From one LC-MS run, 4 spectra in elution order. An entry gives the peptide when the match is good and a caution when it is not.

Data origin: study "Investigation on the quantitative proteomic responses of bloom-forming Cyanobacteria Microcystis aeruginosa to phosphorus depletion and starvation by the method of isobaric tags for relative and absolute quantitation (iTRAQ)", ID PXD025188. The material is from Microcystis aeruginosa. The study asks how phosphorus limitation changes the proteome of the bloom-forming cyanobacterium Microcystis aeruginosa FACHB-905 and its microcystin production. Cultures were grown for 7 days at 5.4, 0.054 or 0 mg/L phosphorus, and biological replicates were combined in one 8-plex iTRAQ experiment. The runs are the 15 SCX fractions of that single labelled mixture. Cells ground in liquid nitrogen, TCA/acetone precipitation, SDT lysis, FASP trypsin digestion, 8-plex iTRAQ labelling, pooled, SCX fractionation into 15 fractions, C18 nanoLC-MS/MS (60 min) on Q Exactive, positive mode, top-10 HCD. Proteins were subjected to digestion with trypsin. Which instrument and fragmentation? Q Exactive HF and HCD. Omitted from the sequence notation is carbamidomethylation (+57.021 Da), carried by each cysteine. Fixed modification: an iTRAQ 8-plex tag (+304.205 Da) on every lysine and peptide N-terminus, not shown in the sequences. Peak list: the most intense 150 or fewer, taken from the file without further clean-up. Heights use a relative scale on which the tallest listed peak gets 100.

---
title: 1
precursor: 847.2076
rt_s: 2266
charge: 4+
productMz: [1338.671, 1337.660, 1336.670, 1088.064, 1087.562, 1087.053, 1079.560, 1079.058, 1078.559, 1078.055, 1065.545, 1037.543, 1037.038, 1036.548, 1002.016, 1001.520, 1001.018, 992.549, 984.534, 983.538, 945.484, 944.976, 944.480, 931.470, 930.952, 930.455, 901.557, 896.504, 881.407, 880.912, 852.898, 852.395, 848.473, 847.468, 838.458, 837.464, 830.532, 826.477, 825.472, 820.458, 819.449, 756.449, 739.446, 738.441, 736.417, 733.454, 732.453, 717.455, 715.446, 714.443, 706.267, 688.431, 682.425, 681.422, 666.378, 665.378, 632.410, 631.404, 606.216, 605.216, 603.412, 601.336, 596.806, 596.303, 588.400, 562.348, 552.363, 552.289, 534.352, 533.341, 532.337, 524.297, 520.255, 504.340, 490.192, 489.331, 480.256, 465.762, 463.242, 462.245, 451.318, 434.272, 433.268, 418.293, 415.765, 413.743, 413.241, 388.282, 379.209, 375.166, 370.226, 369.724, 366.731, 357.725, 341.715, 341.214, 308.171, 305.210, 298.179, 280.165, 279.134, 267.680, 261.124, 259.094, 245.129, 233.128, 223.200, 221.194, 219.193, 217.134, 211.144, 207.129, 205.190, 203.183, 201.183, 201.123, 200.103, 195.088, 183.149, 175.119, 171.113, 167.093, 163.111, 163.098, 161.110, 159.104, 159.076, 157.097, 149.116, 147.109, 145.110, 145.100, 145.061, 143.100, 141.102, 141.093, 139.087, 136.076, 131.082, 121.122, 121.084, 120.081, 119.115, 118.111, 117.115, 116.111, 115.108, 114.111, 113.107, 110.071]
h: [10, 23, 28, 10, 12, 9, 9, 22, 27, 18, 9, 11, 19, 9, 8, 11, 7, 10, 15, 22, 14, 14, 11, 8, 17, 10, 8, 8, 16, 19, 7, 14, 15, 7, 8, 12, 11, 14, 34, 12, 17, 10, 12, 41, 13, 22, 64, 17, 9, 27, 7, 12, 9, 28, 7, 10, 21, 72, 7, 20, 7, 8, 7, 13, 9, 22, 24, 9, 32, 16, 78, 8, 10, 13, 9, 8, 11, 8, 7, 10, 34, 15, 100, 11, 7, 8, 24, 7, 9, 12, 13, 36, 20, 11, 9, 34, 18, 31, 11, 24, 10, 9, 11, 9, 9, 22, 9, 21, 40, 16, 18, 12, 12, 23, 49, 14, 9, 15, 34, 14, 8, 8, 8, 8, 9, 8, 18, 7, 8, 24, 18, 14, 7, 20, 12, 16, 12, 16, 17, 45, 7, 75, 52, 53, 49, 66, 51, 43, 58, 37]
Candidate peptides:
  QVVTPYNDDPFIGHLATPISASGFTK with an M+2 precursor [0.90]
Annotation: 451.318: y1, 552.363: y2, 756.449: y4, 433.268: b1, 532.337: b2, 631.404: b3, 732.453: b4, 992.549: b6, 1336.670: b9, 944.480: b14^2+, 1001.018: b15^2+, 1036.548: b16^2+, 1087.053: b17^2+, 534.352: y2-H2O, 267.680: y2-H2O^2+, 681.422: y3-H2O, 341.214: y3-H2O^2+, 738.441: y4-H2O, 369.724: y4-H2O^2+, 825.472: y5-H2O, 413.241: y5-H2O^2+, 896.504: y6-H2O, 983.538: y7-H2O, 837.464: y14-NH3^2+, 714.443: b4-H2O, 1078.055: b17-H2O^2+, 1078.559: b17-NH3^2+, 504.340: a2, 603.412: a3, 131.082: int SA-CO, 145.061: int SG, 159.076: int SA, 167.093: int GH-CO, 171.113: int IG, 183.149: int PI-CO, 195.088: int GH, 201.123: int VT, 211.144: int PI, 217.134: int PF-CO, 233.128: int PY-CO, 245.129: int PF, 261.124: int PY, 308.171: int IGH, 375.166: int PYN, 379.209: int GHLA, 490.192: int PYND, 552.289: int PFIGH, 605.216: int PYNDD, 665.378: int PFIGHL, 110.071: imm(H), 136.076: imm(Y), 305.210: whole tag, 113.107: reporter ion, 114.111: reporter ion, 115.108: reporter ion, 116.111: reporter ion, 117.115: reporter ion, 118.111: reporter ion, 119.115: reporter ion, 121.122: reporter ion, 341.715: y3-H2O^2+ iso1, 370.226: y4-H2O^2+ iso1, 413.743: y5-H2O^2+ iso1, 434.272: b1 iso1, 533.341: b2 iso1, 606.216: int PYNDD iso1, 632.410: b3 iso1, 666.378: int PFIGHL iso1, 682.425: y3-H2O iso1, 715.446: b4-H2O iso1, 733.454: b4 iso1, 739.446: y4-H2O iso1, 826.477: y5-H2O iso1, 944.976: b14^2+ iso1, 945.484: b14^2+ iso2, 984.534: y7-H2O iso1, 1001.520: b15^2+ iso1, 1002.016: b15^2+ iso2, 1079.058: b17-NH3^2+ iso1, 1079.560: b17-NH3^2+ iso2, 1087.562: b17^2+ iso1, 1088.064: b17^2+ iso2

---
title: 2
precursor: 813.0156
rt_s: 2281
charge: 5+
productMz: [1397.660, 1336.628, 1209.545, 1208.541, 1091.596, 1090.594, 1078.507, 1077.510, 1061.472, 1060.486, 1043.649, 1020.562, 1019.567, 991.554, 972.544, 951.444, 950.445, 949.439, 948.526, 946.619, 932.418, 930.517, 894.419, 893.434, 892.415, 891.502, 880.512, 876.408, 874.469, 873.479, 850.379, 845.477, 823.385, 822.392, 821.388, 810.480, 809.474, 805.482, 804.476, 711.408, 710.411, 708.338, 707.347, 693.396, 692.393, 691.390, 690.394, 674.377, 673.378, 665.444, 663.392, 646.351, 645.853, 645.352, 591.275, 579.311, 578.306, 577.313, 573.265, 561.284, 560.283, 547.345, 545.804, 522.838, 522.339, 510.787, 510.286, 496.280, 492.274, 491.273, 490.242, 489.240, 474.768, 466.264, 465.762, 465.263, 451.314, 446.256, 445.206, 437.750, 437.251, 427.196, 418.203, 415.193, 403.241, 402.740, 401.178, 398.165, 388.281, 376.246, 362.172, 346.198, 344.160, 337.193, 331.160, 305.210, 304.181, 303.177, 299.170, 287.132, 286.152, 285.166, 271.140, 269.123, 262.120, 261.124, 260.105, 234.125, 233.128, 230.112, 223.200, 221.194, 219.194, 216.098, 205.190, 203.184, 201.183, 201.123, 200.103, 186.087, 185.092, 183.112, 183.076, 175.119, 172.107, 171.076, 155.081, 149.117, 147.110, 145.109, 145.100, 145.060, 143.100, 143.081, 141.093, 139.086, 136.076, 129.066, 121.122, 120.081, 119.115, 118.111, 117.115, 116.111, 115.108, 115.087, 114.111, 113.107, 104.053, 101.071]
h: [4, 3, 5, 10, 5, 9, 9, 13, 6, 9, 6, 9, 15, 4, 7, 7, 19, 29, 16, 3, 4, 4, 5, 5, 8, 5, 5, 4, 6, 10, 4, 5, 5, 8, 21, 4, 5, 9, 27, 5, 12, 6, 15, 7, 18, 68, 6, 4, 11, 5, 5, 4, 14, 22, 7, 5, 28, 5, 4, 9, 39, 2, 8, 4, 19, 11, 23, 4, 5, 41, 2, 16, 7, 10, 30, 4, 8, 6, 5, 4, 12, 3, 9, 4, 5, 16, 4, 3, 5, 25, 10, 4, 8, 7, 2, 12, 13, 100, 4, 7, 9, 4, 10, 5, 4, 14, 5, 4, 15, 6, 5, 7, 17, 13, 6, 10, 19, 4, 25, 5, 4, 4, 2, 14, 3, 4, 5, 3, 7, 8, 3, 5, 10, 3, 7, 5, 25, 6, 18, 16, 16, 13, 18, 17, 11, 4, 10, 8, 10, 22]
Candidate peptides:
  AN[Deamidated]SLISGAAQAVYNKYPYTTQMQGANFAADQR with an M+2 precursor [0.90]
Annotation: 175.119: y1, 303.177: y2, 418.203: y3, 489.240: y4, 560.283: y5, 707.347: y6, 821.388: y7, 892.415: y8, 949.439: y9, 1077.510: y10, 1208.541: y11, 376.246: b1, 491.273: b2, 578.306: b3, 691.390: b4, 804.476: b5, 891.502: b6, 948.526: b7, 1019.567: b8, 1090.594: b9, 285.166: y2-H2O, 286.152: y2-NH3, 401.178: y3-NH3, 932.418: y9-NH3, 1060.486: y10-NH3, 673.378: b4-H2O, 873.479: b6-H2O, 874.469: b6-NH3, 930.517: b7-H2O, 663.392: a4, 115.087: int AA-CO, 129.066: int GA, 143.081: int AA, 145.060: int SG, 172.107: int AQ-CO, 183.112: int SL-H2O, 186.087: int QG, 200.103: int AQ, 201.123: int SL, 216.098: int SGA, 230.112: int TQ, 233.128: int YP-CO, 234.125: int NF-CO, 260.105: int QM, 261.124: int YP, 262.120: int NF, 271.140: int AAQ, 287.132: int SGAA, 299.170: int QAV, 331.160: int TTQ, 344.160: int PYT-H2O, 362.172: int PYT, 547.345: int NK, 591.275: int PYTTQ, 710.411: int YNK, 809.474: int VYNK, 101.071: imm(Q), 104.053: imm(M), 136.076: imm(Y), 305.210: whole tag, 113.107: reporter ion, 114.111: reporter ion, 115.108: reporter ion, 116.111: reporter ion, 117.115: reporter ion, 118.111: reporter ion, 119.115: reporter ion, 121.122: reporter ion, 304.181: y2 iso1, 490.242: y4 iso1, 492.274: b2 iso1, 561.284: y5 iso1, 579.311: b3 iso1, 674.377: b4-H2O iso1, 692.393: b4 iso1, 693.396: b4 iso2, 711.408: int YNK iso1, 805.482: b5 iso1, 810.480: int VYNK iso1, 822.392: y7 iso1, 950.445: y9 iso1, 951.444: y9 iso2, 1020.562: b8 iso1, 1078.507: y10 iso1, 1091.596: b9 iso1, 1209.545: y11 iso1

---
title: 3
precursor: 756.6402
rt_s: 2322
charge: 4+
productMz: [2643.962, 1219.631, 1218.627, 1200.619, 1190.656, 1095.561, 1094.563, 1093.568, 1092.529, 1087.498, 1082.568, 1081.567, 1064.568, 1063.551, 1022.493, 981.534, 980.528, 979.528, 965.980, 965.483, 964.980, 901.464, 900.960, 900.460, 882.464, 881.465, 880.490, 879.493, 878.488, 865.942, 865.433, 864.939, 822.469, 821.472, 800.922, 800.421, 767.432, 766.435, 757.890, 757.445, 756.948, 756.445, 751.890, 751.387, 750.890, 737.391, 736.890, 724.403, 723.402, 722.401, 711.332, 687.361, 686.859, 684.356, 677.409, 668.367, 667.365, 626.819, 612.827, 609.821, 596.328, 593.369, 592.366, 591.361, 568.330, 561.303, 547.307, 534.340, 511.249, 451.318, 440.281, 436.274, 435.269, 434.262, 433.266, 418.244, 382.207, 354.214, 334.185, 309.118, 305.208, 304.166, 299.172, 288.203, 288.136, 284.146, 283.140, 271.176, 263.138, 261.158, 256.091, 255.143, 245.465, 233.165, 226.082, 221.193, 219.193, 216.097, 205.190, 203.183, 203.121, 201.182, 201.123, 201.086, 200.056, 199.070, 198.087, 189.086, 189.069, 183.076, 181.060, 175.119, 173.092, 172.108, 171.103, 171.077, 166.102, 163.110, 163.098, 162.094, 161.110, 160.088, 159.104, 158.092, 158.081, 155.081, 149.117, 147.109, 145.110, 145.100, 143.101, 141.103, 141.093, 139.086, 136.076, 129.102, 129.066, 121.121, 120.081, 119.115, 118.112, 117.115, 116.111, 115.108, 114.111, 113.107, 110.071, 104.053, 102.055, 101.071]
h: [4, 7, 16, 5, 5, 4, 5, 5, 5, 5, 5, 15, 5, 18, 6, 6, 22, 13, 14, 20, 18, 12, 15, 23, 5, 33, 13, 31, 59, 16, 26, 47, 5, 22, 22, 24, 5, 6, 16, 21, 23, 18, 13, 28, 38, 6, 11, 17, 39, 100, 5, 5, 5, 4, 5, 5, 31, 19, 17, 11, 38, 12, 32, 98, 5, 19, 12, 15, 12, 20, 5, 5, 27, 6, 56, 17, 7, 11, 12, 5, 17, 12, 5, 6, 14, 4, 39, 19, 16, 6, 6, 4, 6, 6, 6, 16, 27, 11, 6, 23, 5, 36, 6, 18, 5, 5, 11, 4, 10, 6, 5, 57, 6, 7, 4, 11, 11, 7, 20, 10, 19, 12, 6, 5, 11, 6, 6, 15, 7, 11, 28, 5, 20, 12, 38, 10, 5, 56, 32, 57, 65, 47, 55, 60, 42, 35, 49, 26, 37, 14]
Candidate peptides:
  QYAVDVTHPGQVEAENTGVMGVFLR with an M+2 precursor [0.80]
  QYAVDVTHPGQVEAEN[Deamidated]TGVMGVFLR with an M+1 precursor [0.20]
Annotation for the leading candidate: 175.119: y1, 288.203: y2, 435.269: y3, 534.340: y4, 591.361: y5, 722.401: y6, 821.472: y7, 878.488: y8, 979.528: y9, 1093.568: y10, 433.266: b1, 596.328: b2, 667.365: b3, 766.435: b4, 881.465: b5, 980.528: b6, 1081.567: b7, 1218.627: b8, 609.821: b8^2+, 686.859: b10^2+, 750.890: b11^2+, 800.421: b12^2+, 864.939: b13^2+, 900.460: b14^2+, 964.980: b15^2+, 158.092: y1-NH3, 271.176: y2-NH3, 418.244: y3-NH3, 1063.551: b7-H2O, 1064.568: b7-NH3, 1200.619: b8-H2O, 1092.529: b18-NH3^2+, 568.330: a2, 155.081: int PG, 173.092: int EA-CO, 183.076: int EA-H2O, 189.069: int MG, 198.087: int NT-H2O, 201.086: int EA, 201.123: int VT, 216.097: int NT, 233.165: int FL-CO, 261.158: int FL, 283.140: int PGQ, 288.136: int GVM, 304.166: int GVF, 382.207: int PGQV, 511.249: int PGQVE, 101.071: imm(Q), 102.055: imm(E), 104.053: imm(M), 110.071: imm(H), 136.076: imm(Y), 113.107: reporter ion, 114.111: reporter ion, 115.108: reporter ion, 116.111: reporter ion, 117.115: reporter ion, 118.112: reporter ion, 119.115: reporter ion, 121.121: reporter ion, 284.146: int PGQ iso1, 436.274: y3 iso1, 592.366: y5 iso1, 593.369: y5 iso2, 668.367: b3 iso1, 687.361: b10^2+ iso1, 723.402: y6 iso1, 724.403: y6 iso2, 751.387: b11^2+ iso1, 751.890: b11^2+ iso2, 767.432: b4 iso1, 800.922: b12^2+ iso1, 822.469: y7 iso1, 865.433: b13^2+ iso1, 879.493: y8 iso1, 880.490: y8 iso2, 882.464: b5 iso1, 900.960: b14^2+ iso1, 901.464: b14^2+ iso2, 965.483: b15^2+ iso1, 965.980: b15^2+ iso2, 981.534: b6 iso1, 1082.568: b7 iso1, 1094.563: y10 iso1, 1095.561: y10 iso2, 1219.631: b8 iso1

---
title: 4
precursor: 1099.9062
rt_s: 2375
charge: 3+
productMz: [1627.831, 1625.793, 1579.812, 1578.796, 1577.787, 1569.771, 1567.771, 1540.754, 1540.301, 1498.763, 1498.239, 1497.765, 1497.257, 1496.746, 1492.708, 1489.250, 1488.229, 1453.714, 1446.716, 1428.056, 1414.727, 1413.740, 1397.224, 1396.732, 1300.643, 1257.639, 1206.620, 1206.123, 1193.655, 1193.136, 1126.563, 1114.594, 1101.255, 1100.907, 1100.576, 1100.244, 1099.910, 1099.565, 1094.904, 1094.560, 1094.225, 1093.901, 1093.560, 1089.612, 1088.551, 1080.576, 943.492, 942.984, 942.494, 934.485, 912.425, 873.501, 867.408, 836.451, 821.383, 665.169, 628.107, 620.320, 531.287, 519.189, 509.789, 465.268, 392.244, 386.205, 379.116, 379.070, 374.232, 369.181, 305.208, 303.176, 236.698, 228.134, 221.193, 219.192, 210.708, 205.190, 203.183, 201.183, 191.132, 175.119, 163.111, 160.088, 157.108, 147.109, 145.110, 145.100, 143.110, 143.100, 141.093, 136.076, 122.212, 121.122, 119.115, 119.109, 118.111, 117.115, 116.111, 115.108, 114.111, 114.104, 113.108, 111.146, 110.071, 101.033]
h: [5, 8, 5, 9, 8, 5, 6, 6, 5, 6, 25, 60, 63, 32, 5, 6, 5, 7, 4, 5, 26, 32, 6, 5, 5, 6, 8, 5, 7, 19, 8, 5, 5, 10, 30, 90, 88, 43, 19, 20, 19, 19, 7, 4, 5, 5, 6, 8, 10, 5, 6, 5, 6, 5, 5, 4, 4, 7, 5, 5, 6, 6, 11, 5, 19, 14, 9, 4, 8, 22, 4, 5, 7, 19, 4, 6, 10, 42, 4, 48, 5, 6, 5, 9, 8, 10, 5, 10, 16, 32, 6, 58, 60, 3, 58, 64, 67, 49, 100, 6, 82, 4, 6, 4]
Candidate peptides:
  SNNYETLYILRPDLGEEVVQQQVER with an M+1 precursor [0.99]
Annotation: 175.119: y1, 531.287: y4, 1114.594: y9, 1300.643: y11, 1413.740: y12, 1625.793: y14, 1193.136: y20^2+, 1257.639: y21^2+, 392.244: b1, 620.320: b3, 912.425: b5, 1126.563: b7, 836.451: b11^2+, 942.494: b13^2+, 1206.123: b18^2+, 157.108: y1-H2O, 386.205: y3-NH3, 1396.732: y12-NH3, 1093.560: prec-H2O^3+, 1093.901: prec-NH3^3+, 1099.565: prec^3+, 136.076: imm(Y), 113.108: reporter ion, 114.104: reporter ion, 114.111: reporter ion, 115.108: reporter ion, 116.111: reporter ion, 117.115: reporter ion, 118.111: reporter ion, 119.109: reporter ion, 119.115: reporter ion, 121.122: reporter ion, 1206.620: b18^2+ iso1